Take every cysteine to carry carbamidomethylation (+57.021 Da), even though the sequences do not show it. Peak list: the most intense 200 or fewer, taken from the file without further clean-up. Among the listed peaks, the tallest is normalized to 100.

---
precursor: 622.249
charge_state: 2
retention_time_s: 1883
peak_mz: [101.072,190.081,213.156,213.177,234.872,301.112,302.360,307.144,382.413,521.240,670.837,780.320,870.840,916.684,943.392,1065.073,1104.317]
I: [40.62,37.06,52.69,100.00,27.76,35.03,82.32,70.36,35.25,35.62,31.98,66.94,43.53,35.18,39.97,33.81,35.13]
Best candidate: DGQYSGDVDCK
Estimated probability: 90%
Share of listed intensity explained: 36%; Cleavages seen: 4 of 10; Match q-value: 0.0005; Protein: Probable proline--tRNA ligase, mitochondrial (AIM10, P39965); Protein positions: 249-259; Observed mass: 1242.483 Da; Stretches of unproven order: D1-Q3, S5-D7, V8-D9, C10-K11
Annotation: 101.072 -> imm Q | 301.112 -> b3 | 307.144 -> y2 | 521.240 -> y4 | 780.320 -> y7 | 943.392 -> y8

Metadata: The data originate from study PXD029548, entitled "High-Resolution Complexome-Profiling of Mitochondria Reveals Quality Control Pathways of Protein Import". Taxonomy: Saccharomyces cerevisiae. Complexome profiling of yeast mitochondria: digitonin-solubilised mitochondrial protein assemblies were separated by blue native gel electrophoresis, the gel lane was cryo-sliced into 0.3 mm slices and each slice was analysed by quantitative LC-MS to build abundance-mass profiles for the mitochondrial proteome. The profiles were used to find assemblies and quality-control factors at the protein import gate. Mitochondria (1 mg) isolated by differential centrifugation, solubilised in 1% digitonin, separated by blue native gradient PAGE, cryo-sliced (300 µm); slices digested and analysed by LC-MS/MS on an Orbitrap Exploris 480. Recorded for this sample: material: isolated mitochondria; extract: digitonin-solubilised protein complexes, blue native gel slice; fraction: gel slice 113. Digested with trypsin. Tandem mass spectra were obtained on Orbitrap Exploris 480.